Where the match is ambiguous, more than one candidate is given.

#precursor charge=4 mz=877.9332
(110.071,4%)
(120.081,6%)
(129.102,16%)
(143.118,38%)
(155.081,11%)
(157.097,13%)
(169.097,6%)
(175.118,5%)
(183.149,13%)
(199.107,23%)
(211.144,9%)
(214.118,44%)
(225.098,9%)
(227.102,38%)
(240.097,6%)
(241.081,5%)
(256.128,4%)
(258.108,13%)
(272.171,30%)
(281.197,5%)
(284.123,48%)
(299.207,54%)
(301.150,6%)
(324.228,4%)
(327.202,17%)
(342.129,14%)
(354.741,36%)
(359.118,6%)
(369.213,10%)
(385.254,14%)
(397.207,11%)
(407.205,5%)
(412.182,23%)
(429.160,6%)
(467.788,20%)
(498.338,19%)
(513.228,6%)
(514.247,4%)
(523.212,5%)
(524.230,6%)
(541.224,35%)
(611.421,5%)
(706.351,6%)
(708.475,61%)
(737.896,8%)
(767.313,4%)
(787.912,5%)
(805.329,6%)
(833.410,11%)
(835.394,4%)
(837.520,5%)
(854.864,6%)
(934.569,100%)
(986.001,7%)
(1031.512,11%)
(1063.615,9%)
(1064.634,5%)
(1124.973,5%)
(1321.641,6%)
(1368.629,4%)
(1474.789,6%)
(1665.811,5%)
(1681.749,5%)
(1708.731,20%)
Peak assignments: y1 +R at 175.118, y2 +P at 272.171, y3 +I at 385.254, y4 +L at 498.338, y5 +I at 611.421, y6 +P at 708.475, y6++ at 354.741, y7 +E at 837.520, y8 +P at 934.569, y8++ at 467.788, y9 +E at 1063.615, y13 at 1474.789, y13++ at 737.896, b2 +GV at 157.097, b3 +G at 214.118, b4 +I at 327.202, a2 at 129.102, a4 at 299.207, internal PG at 155.081, internal IP-CO at 183.149, internal PE-CO at 199.107, internal IP at 211.144, internal PE at 227.102, internal EQ-H2O at 240.097, internal EQ at 258.108, internal PGE at 284.123, internal PIL at 324.228, internal PED at 342.129, internal GIPE at 397.207, internal PGEQ at 412.182, internal PEDS at 429.160, internal PGEQE at 541.224, imm. F at 120.081
Best hit: GVGIPEDSIFTMADRGEC(cam)VPGEQEPEPILIPR (0.90)
Chemical formula: C152H242N40O51S2
Calculated mass: 3507.7014 Da
Precursor error: +0.7 ppm
Protein match: Protein AMBP (AMBP, P02760)
Location: 171-202
Species: Homo sapiens

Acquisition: Sample species: Homo sapiens. Conditions of this sample: material: urine; clinical group: healthy; extract: protein fraction (ultrafiltration retentate, digested); fraction: fraction 6; method: LC-MS/MS, Q Exactive. MS2 fragmentation method: HCD.